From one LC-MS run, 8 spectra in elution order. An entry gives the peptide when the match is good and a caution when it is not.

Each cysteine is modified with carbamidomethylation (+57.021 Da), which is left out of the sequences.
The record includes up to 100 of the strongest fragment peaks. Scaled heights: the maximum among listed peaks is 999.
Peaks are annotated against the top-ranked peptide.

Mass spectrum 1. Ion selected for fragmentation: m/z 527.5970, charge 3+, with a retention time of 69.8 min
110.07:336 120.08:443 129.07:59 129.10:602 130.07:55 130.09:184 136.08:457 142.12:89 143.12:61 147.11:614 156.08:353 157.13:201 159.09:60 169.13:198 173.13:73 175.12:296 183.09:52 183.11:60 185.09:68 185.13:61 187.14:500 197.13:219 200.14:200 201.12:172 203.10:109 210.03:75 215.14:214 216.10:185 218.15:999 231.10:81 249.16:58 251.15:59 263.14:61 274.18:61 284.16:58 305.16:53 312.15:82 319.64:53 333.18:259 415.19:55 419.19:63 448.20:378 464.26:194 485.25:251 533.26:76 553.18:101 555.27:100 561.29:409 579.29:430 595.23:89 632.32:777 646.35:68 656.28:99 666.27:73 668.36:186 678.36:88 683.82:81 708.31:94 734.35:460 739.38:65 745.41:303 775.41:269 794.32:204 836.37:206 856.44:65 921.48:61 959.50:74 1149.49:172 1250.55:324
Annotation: y1 +K (147.11), y2 +A (218.15), y3 +D (333.18), y4 +D (448.20), y5 +L (561.29), y6 +A (632.32), y7 +I (745.41), y12 2+ (683.82), y13 2+ +T (734.35), b2 +IT (215.14), b5 +E[Cation:Na]ND (595.23), b6 +I (708.31), b7 +Q (836.37), y1-H2O (129.10), y1-NH3 (130.09), y2-H2O (200.14), y2-NH3 (201.12), y8-NH3 (856.44), b2-H2O (197.13), a2 (187.14), internal IA-CO (157.13), internal IA (185.13)
Potential peptides:
1. ITENDIQIALDDAK + a sodium ion in place of a proton (+21.982 Da) (site open) (90%)
Observed mass: 1579.769 Da

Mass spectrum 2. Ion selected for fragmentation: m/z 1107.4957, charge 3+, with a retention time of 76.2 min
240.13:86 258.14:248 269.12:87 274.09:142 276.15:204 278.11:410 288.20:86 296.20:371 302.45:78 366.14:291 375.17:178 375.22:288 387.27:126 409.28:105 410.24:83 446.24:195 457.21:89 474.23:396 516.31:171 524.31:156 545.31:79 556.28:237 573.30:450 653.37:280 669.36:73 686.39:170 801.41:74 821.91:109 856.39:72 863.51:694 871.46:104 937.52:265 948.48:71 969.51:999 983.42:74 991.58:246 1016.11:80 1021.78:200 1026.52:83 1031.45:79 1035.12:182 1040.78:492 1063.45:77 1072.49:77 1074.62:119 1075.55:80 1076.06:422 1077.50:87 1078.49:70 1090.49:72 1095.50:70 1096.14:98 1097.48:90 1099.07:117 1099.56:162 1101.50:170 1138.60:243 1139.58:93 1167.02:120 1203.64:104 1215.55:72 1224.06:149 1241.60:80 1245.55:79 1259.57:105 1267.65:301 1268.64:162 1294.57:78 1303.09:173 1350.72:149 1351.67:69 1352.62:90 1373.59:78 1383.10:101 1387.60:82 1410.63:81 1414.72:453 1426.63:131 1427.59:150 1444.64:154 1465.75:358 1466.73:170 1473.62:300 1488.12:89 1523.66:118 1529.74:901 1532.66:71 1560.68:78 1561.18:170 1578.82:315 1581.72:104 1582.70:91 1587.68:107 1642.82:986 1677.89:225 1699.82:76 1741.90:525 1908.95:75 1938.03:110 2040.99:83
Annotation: no ion series assigned
Potential peptides: no confident match
Observed mass: 3319.465 Da

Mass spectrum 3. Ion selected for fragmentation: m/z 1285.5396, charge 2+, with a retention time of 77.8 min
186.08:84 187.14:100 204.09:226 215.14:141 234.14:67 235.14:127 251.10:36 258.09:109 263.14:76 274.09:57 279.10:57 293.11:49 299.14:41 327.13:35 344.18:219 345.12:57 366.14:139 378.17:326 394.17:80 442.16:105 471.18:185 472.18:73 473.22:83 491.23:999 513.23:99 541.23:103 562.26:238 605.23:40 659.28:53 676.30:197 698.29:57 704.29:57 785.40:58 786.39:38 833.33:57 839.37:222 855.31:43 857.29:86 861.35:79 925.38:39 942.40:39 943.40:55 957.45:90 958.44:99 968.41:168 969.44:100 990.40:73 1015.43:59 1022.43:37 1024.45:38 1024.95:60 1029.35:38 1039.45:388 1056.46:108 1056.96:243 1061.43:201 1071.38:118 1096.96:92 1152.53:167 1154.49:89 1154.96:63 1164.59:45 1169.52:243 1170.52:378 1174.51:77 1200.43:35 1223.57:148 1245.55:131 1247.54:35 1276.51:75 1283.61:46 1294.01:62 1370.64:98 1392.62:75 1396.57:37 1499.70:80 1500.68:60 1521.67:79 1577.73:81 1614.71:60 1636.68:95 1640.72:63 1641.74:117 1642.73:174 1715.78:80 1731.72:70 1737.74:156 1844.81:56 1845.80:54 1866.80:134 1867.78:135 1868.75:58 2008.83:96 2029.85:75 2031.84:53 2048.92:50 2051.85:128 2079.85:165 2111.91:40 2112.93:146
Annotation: y2 +SK (234.14), y3 +C (394.17), y4 +P (491.23), y5 +A (562.26), y6 +N (676.30), y7 +Y (839.37), y8 +E[Cation:Na] (990.40), y9 +A (1061.43), y10 +I (1174.51), y11 +A (1245.55), y12 +F (1392.62), y13 +E (1521.67), y14 +D (1636.68), y15 +T (1737.74), y16 +E (1866.80), y17 +Y (2029.85), y17 2+ (1015.43), y18 2+ +Y (1096.96), y19 2+ +D (1154.49), b2 +VY (263.14), b3 +D (378.17), b4 +Y (541.23), b5 +Y (704.29), b6 +E (833.33), b11 (1396.57), b14 +IAE[Cation:Na] (1731.72), b16 +YN (2008.83), b17 +A (2079.85), y4-H2O (473.22), y6-NH3 (659.28), y16-NH3 2+ (925.38), a2 (235.14), a17 (2051.85), p-H2O 2+ (1276.51), internal YD-CO (251.10), internal PC (258.09), internal YD (279.10), internal YE (293.11), internal YY-CO (299.14), internal YY (327.13), internal PCS (345.12), internal YDY (442.16), internal YDYY (605.23)
Potential peptides:
1. VYDYYETDEFAIAEYNAPCSK, carrying a sodium ion in place of a proton (+21.982 Da) at an undetermined site (90%)
Observed mass: 2569.065 Da

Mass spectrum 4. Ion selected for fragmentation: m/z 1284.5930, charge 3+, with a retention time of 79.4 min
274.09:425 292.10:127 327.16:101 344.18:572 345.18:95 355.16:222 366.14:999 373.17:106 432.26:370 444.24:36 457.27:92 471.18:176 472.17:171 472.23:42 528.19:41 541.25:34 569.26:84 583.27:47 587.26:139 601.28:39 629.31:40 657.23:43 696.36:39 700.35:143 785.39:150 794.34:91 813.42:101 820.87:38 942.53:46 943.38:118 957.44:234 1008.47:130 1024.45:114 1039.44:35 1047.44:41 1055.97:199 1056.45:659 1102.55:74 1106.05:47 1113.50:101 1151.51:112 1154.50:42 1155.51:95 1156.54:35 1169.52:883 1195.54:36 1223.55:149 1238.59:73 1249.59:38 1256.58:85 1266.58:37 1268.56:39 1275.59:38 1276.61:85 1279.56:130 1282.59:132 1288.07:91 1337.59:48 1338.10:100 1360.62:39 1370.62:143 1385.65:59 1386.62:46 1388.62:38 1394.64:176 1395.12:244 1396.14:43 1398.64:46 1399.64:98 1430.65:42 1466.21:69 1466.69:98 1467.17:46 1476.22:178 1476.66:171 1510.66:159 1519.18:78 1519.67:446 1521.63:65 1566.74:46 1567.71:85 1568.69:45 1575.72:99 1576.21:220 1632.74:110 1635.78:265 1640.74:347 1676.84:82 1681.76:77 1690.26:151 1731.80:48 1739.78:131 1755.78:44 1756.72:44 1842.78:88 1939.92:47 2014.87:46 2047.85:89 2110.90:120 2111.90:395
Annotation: y4 (432.26), y7 +SCD (794.34), y9 +TL (1008.47), y11 +TF (1256.58), y12 +N (1370.62), y14 +HK (1635.78), y16 2+ +YD (957.44), y17 +T (2014.87), y20 2+ +GET (1151.51), y22 2+ +GS (1223.55), y23 2+ +Q[Deamidated] (1288.07), y24 2+ +V (1337.59), y25 2+ +N (1394.64), y27 2+ +SY (1519.67), y28 2+ +L (1576.21), y29 2+ +L (1632.74), y30 2+ +D (1690.26), y31 2+ +V (1739.78), b4 (373.17), b5 +V (472.23), b6 +D (587.26), b7 +L (700.35), b8 +L (813.42), b12 (1276.61), y11-H2O (1238.59), y23-NH3 2+ (1279.56), y26-H2O 2+ (1467.17), y27-H2O 2+ (1510.66), y28-NH3 2+ (1567.71), y30-NH3 2+ (1681.76), b4-H2O (355.16), b6-H2O (569.26), b13-NH3 (1388.62), a5 (444.24), y24 2+ isotope (1338.10)
Potential peptides:
1. ADSVVDLLSYNVQ[Deamidated]GSGETTYDHKNTFTLSCDGSLR via the M+1 peak (90%)
Chemical formula: C163H252N44O62S
Observed mass: 3850.757 Da (M+1 peak)

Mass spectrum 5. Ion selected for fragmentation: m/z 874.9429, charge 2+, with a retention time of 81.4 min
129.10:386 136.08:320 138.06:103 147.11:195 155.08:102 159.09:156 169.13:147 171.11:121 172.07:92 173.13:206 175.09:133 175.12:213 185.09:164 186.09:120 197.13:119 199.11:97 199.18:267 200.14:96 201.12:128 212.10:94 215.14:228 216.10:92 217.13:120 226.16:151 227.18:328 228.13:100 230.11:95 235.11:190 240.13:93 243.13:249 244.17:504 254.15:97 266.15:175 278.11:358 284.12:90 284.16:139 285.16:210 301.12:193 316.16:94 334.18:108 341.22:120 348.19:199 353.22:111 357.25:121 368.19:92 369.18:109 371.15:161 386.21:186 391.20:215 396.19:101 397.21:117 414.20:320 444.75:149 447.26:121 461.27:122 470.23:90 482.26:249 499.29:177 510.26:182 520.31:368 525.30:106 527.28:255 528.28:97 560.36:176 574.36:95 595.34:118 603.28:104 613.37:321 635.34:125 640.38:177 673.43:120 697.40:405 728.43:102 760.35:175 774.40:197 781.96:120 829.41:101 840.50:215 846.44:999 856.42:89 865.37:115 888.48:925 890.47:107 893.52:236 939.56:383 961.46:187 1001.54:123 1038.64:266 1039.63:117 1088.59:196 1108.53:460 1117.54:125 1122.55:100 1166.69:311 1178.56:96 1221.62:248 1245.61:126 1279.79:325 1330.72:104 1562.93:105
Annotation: y1 +K (147.11), y2 +P (244.17), y3 +L (357.25), y4 +Y (520.31), y5 +N[Deamidated] (635.34), y7 +PN (846.44), y8 +D (961.46), y9 +F (1108.53), y10 +I (1221.62), b2 +IE (243.13), b4 +GN (414.20), b5 +L (527.28), y1-H2O (129.10), y2-H2O (226.16), y7-NH3 (829.41), b4-H2O (396.19), b5-NH3 (510.26), a2 (215.14), a4 (386.21), a5 (499.29), internal GNL (285.16), internal EGN (301.12), internal NLI (341.22), internal PNN[Deamidated]YL (603.28), imm(Y) (136.08)
Potential peptides:
1. IEGNLIFDPNN[Deamidated]YLPK via the M+1 peak (90%)
Chemical formula: C81H122N18O25
Observed mass: 1747.871 Da (M+1 peak)

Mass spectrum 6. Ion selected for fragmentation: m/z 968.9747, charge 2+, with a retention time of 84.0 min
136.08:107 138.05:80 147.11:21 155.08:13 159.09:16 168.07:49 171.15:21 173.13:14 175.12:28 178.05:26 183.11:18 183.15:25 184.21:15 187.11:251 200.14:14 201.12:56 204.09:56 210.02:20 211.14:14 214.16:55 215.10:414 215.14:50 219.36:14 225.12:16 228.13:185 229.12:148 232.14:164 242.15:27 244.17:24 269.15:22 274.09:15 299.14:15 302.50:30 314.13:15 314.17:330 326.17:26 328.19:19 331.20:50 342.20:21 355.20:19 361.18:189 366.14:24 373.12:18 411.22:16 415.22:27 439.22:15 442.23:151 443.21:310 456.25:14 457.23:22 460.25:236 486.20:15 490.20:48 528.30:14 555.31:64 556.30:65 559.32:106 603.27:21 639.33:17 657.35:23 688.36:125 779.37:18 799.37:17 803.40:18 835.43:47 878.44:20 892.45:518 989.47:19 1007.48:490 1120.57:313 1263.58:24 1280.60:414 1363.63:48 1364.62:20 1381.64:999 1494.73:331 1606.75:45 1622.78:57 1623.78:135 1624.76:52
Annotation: y1 +R (175.12), y2 +G (232.14), y3 +E (361.18), y4 +V (460.25), y5 +V (559.32), y6 +E (688.36), y7 +F (835.43), y8 +G (892.45), y9 +D (1007.48), y10 +L (1120.57), y11 +C (1280.60), y12 +T (1381.64), y13 +I (1494.73), b2 +DV (215.10), b3 +V (314.17), b4 +Q[Deamidated] (443.21), b5 +I (556.30), b6 +T (657.35), y9-H2O (989.47), y11-NH3 (1263.58), y12-H2O (1363.63), y12-NH3 (1364.62), y14-NH3 (1606.75), b6-H2O (639.33), b7-H2O (799.37), a2 (187.11), a4 (415.22), a5 (528.30), internal VQ[Deamidated]-CO (201.12), internal IT (215.14), internal VQ[Deamidated] (229.12), internal VVQ[Deamidated] (328.19), internal VQ[Deamidated]I (342.20), internal EVVE (457.23), internal TCLD (490.20)
Potential peptides:
1. DVVQ[Deamidated]ITCLDGFEVVEGR (95%)
Chemical formula: C83H133N21O30S
Precursor mass error: +5.2 ppm
Observed mass: 1935.935 Da

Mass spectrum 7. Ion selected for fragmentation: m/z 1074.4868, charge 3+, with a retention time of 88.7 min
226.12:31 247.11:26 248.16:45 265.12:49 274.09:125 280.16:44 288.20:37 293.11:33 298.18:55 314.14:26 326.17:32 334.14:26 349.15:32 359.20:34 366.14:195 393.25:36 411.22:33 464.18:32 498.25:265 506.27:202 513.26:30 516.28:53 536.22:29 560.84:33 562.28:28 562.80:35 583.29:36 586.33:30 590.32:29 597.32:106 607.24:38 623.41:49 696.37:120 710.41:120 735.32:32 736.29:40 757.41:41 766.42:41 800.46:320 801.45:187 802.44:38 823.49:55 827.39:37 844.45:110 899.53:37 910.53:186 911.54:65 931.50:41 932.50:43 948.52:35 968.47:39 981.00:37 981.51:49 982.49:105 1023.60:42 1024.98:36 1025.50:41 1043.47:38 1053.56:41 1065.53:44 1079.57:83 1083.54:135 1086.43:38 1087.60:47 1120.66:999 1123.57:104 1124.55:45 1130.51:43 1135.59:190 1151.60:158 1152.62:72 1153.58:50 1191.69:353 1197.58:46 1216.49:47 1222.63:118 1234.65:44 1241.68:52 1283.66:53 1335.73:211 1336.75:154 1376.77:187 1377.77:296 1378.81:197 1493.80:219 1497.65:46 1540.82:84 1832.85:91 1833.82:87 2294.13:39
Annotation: y2 +TK (248.16), y3 +Y (411.22), y4 +S (498.25), y5 +V (597.32), y6 +L (710.41), y7 +L (823.49), y8 +S (910.53), y9 +L (1023.60), y10 +P (1120.66), y10 2+ (560.84), y11 +A (1191.69), y13 +GQ[Deamidated] (1377.77), y14 +Y (1540.82), b2 +EY (293.11), b5 +ANQ[Deamidated] (607.24), b6-H2O (736.29), a2 (265.12), internal PLS-H2O (280.16), internal PLS (298.18), internal NYGQ[Deamidated] (464.18), internal PLSLLV (623.41)
Potential peptides:
1. EYANQ[Deamidated]FM[Oxidation]WEYSTNYGQ[Deamidated]APLSLLVSYTK (25%)
2. EYAN[Deamidated]QFM[Oxidation]WEYSTNYGQ[Deamidated]APLSLLVSYTK (20%)
3. EYAN[Deamidated]QFM[Oxidation]WEYSTNYGQAPLSLLVSYTK via the M+1 peak (10%)
4. EYANQ[Deamidated]FM[Oxidation]WEYSTN[Deamidated]YGQAPLSLLVSYTK (10%)
Observed mass: 3220.439 Da

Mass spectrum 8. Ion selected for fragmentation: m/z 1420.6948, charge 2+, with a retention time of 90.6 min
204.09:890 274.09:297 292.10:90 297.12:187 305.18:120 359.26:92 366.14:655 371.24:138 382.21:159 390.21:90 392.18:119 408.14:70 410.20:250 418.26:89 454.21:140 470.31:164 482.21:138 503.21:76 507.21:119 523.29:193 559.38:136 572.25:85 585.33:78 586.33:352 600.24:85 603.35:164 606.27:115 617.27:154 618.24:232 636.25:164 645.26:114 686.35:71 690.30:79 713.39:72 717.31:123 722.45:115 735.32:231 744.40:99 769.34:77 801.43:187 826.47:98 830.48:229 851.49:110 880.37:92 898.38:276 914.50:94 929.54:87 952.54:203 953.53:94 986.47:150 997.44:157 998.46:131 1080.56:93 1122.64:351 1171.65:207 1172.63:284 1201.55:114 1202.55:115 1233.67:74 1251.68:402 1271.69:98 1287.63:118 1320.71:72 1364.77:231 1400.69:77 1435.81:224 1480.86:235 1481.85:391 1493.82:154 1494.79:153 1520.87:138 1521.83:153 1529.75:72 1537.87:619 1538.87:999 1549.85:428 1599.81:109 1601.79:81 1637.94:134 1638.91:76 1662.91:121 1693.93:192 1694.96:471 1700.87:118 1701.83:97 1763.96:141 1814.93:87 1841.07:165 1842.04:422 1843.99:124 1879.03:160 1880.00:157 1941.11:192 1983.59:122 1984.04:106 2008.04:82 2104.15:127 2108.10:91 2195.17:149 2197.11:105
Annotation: y3 +LVK (359.26), y5 +SL (559.38), y6 +Y (722.45), y7 +E (851.49), y8 +T (952.54), y10 +GL (1122.64), y11 +E (1251.68), y12 +I (1364.77), y13 +A (1435.81), y14 +N (1549.85), y15 +I (1662.91), y16 +T (1763.96), y17 +D (1879.03), y19 +TQ (2108.10), y20 +S (2195.17), b5 (482.21), b6 +Y (645.26), y11-H2O (1233.67), a5 (454.21)
Potential peptides:
1. YGGGFYSTQDTINAIEGLTEYSLLVK via the M+1 peak (45%)
2. YGGGFYSTQ[Deamidated]DTINAIEGLTEYSLLVK (45%)
Deamidation and a 13C precursor both add about 1 Da.
Observed mass: 2839.375 Da (M+1 peak)

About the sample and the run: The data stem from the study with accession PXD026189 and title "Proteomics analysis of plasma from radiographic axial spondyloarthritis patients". The analysed material came from Homo sapiens. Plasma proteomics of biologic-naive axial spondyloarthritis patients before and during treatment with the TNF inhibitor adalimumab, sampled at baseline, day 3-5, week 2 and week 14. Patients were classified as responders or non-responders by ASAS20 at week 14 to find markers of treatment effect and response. Sample details: material: depleted plasma; treatment: adalimumab; clinical group: axial spondyloarthritis, non-responder. enzyme=trypsin. Source instrument: Q Exactive HF.